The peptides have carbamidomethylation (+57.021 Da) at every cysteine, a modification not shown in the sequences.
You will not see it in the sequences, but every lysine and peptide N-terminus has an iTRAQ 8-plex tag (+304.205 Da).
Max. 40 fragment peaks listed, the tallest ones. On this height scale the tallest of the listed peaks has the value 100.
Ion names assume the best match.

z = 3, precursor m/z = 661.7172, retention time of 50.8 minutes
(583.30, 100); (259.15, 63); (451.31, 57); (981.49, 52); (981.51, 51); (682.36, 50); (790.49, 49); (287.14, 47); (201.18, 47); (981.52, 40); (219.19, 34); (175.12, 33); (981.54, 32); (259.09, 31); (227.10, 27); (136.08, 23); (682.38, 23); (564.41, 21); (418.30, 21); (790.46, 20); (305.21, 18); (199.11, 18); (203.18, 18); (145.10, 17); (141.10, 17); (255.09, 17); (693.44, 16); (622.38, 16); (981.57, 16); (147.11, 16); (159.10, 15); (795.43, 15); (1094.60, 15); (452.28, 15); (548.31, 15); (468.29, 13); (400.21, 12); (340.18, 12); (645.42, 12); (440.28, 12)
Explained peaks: y1 +K at 451.31 | y2 +I at 564.41 | y3 +E at 693.44 | y4 +P at 790.49 | b2 +YD at 583.30 | b3 +V at 682.38 | b6 +LAD at 981.52 | b7 +I at 1094.60 | a1 at 440.28 | int PEI at 340.18 | Y immonium at 136.08 | cleaved tag at 305.21
Suggested sequence: YDVLADIVPEIK (confidence 99%)
PTMs: only the fixed ones
Chemical formula: C78[13C]14H151N19[15N]2O26
Matched intensity: 34%
Bond coverage: 8 of 11
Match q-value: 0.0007
Measured neutral mass: 1982.130 Da
Order taken from the database: Y1-D2, L4-D6

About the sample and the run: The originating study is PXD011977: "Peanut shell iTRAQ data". The analysed material came from Arachis hypogaea. Conditions of this sample: run type: fraction series; material: shell; extract: high-pH reversed-phase peptide fraction; itraq channels: mixed treatment conditions. Proteolysis was carried out with trypsin. Instrument for these spectra: TripleTOF 5600.